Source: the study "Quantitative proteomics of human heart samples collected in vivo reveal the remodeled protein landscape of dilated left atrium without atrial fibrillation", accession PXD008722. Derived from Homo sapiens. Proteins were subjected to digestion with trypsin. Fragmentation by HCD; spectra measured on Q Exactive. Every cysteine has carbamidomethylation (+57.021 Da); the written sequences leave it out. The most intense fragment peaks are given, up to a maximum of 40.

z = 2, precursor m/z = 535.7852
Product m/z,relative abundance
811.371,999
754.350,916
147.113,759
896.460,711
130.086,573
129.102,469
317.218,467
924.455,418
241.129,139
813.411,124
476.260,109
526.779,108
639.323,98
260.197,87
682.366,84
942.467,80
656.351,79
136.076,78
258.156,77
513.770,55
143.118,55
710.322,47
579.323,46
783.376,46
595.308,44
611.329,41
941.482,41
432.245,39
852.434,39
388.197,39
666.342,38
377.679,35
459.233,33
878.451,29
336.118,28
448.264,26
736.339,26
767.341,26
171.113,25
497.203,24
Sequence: TRFAYDGLK, 0.99
PTMs: none; Molecular formula: C49H75N13O14; Monoisotopic mass: 1069.5556 Da; Precursor error: +0.2 ppm; Matched intensity: 93%; Cleavages seen: 7 of 8; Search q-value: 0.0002; Neutral mass: 1069.556 Da
Assigned peaks: 129.10 y1-H2O; 130.09 y1-NH3; 136.08 immonium Y; 143.12 internal GL-CO; 147.11 y1; 171.11 internal GL; 241.13 b2-NH3; 258.16 b2; 260.20 y2; 317.22 y3; 336.12 internal YDG; 377.68 b6^2+; 388.20 b3-NH3; 432.25 y4; 448.26 a4; 459.23 b4-NH3; 476.26 b4; 497.20 internal FAYD; 526.78 p-H2O^2+; 595.31 y5; 611.33 a5; 639.32 b5; 666.34 y6; 736.34 b6-H2O; 754.35 b6; 783.38 a7; 811.37 b7; 813.41 y7; 896.46 a8; 924.46 b8